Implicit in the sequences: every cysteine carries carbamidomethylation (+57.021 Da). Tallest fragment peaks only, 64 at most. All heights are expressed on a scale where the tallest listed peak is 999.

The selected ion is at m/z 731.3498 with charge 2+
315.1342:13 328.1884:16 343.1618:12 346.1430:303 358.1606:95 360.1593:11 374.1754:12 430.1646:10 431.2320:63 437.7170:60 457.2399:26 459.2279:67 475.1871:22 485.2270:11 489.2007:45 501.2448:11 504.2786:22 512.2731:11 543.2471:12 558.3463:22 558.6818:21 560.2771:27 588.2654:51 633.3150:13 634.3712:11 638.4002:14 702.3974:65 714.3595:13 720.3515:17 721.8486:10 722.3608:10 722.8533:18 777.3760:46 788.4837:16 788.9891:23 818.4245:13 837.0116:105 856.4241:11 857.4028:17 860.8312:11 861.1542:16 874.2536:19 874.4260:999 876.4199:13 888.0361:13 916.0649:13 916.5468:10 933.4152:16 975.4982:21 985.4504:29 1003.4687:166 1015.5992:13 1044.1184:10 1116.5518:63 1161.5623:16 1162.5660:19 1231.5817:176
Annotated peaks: [(328.1884, "internal VDL"), (346.1430, "b3"), (358.1606, "internal DLE"), (431.2320, "a4"), (437.7170, "y8++"), (459.2279, "b4"), (504.2786, "y4"), (560.2771, "a5"), (588.2654, "b5"), (633.3150, "y5"), (720.3515, "y6"), (777.3760, "y7"), (857.4028, "y8-NH3"), (874.4260, "y8"), (985.4504, "y9-H2O"), (1003.4687, "y9"), (1116.5518, "y10"), (1231.5817, "y11")]
Ranked matches:
1) MVDLEPGSESLER - very high
PTMs: none | Formula: C60H100N16O24S | Precursor error: +2.3 ppm | Bonds covered: 8 of 12 | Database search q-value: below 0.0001 | Species: Myxococcus xanthus | Stretches of unproven order: M1-V2, S10-R13

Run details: Taxonomy: Myxococcus xanthus DK 1622. Cells grown exponentially in 1% CTT broth; whole-cell SLS lysis, trypsin digest and DIA, or biotin labelling, streptavidin pull-down and on-bead digest with DDA; nanoLC C18, Orbitrap Exploris 480, HCD. Sample conditions: strain: DK1622 background; material: cells. Digestion: trypsin. Precursors were fragmented using HCD; instrument: Orbitrap Exploris 480.